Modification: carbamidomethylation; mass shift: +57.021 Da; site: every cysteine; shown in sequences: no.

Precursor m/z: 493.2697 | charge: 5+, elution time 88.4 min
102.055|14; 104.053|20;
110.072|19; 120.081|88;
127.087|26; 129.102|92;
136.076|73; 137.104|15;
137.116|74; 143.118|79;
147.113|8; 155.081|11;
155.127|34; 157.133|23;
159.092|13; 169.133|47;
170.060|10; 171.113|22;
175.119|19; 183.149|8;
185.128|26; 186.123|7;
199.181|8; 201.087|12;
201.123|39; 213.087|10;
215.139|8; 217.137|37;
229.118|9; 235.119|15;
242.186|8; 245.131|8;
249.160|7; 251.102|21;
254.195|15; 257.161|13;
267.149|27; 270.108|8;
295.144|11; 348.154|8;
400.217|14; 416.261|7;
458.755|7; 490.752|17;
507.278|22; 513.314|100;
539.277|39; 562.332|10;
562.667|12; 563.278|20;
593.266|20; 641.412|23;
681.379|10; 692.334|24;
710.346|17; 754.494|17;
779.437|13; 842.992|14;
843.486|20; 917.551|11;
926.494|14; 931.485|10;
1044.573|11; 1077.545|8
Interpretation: IMGPN(+0.98)YTPGKKEDLYLKPIQR
Probability: 85%
Alternatives: none
Mods: deamidation on N5 | Formula: C112H180N28O32S | Protein: Elongation factor 2 (EEF2, P13639) | Position in protein: 429-449 | Species: Homo sapiens | Observed mass: 2461.312 Da | Stretches of unproven order: I1-M2, G3-T7, P8-L14, I19-Q20
Assigned peaks: y4+ 513.314, Imm-Y 136.076, a2+ 217.137, y5+ 641.412, Imm-M 104.053, y1+ 175.119, y6+ 754.494, Imm-E 102.055, y14++ 842.992, y4++ 257.161, y14+++ isotope 562.667, y7+ 917.551, y14+++ 562.332, b2+ 245.131, int. GPN(+0.98) 270.108, y3+ 416.261

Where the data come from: The sample under study is from Homo sapiens. Sample details: material: breast tumour tissue (FFPE) spiked with super-SILAC mix. Protein cleavage by trypsin. Peptide fragmentation: HCD.